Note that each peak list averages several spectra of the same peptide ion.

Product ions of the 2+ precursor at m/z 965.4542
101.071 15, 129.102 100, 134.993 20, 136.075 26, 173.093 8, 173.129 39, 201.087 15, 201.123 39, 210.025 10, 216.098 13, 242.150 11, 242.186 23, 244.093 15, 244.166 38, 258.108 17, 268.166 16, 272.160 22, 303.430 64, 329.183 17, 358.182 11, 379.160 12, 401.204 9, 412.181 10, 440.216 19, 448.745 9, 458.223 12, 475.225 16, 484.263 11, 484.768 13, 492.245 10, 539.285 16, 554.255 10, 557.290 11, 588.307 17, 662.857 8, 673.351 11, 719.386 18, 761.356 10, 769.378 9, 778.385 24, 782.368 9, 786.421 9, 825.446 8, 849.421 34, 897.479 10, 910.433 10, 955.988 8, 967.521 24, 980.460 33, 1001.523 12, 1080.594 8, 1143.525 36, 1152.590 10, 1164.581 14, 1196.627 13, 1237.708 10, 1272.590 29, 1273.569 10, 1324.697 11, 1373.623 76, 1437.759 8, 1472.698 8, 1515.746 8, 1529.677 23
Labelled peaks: 136.075 (imm Y), 173.093 (internal AE-CO), 173.129 (a2), 201.087 (internal AE), 201.123 (b2), 244.166 (a3), 258.108 (internal AEG), 272.160 (b3), 401.204 (b4), 440.216 (b5-H2O), 458.223 (b5), 475.225 (y4), 539.285 (b6-H2O), 557.290 (b6), 588.307 (y5), 761.356 (y6-NH3), 769.378 (b8-H2O), 778.385 (y6), 849.421 (y7), 980.460 (y8), 1143.525 (y9), 1373.623 (y11), 1472.698 (y12)
Sequences that fit:
1. TVAEGVTEYMAW(kyn)LNRDA - 99%
Elemental formula: C83H128N22O29S; Monoisotopic mass: 1928.8938 Da; Organism: Escherichia coli; Residues the ladder does not order: T1-V2, T7-E8, N14-A17

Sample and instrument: Sample species: Escherichia coli. Spectra were acquired by HCD fragmentation.